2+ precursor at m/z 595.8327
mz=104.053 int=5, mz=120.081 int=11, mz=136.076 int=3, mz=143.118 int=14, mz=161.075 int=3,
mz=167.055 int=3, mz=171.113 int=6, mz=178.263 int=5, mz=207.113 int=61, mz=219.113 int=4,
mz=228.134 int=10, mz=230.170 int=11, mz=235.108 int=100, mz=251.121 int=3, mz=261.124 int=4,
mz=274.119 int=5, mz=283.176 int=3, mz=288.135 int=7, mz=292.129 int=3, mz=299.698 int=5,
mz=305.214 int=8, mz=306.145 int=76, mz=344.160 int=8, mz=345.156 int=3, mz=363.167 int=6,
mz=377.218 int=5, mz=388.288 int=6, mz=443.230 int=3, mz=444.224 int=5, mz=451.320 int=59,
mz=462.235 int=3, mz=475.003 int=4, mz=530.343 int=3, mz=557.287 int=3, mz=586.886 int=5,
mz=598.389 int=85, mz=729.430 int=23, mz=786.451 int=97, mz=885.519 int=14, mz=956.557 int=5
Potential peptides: {"SFAVGMFK[TMTpro]": "very high"}
Molecular formula: C50[13C]7H88N10[15N]2O13S
Calculated mass: 1189.6490 Da
Error: +1.5 ppm
Share of listed intensity explained: 86%
Bonds covered: 6 of 7
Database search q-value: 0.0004
Source protein: Very long-chain specific acyl-CoA dehydrogenase, mitochondrial (Acadvl, P50544)
Protein positions: 73-80
Species: Mus musculus
Precursor neutral mass: 1189.651 Da
Stretches of unproven order: S1-F2
What each peak is:
  104.053 imm(M)
  120.081 imm(F)
  143.118 int(AV-CO)
  171.113 int(AV)
  207.113 a2
  219.113 int(FA)
  228.134 int(AVG)
  235.108 b2
  288.135 b3-H2O
  305.214 intact tag
  306.145 b3
  444.224 b5-H2O
  451.320 y1
  462.235 b5
  598.389 y2
  729.430 y3
  786.451 y4
  885.519 y5
  956.557 y6

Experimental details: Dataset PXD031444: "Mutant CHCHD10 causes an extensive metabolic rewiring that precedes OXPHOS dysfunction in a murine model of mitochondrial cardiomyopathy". The sample material stems from Mus musculus. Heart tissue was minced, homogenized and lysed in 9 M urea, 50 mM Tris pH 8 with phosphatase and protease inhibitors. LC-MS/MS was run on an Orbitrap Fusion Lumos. Conditions of this sample: material: heart. Protein cleavage by trypsin. Acquisition details: instrument Orbitrap Fusion Lumos, fragmentation HCD.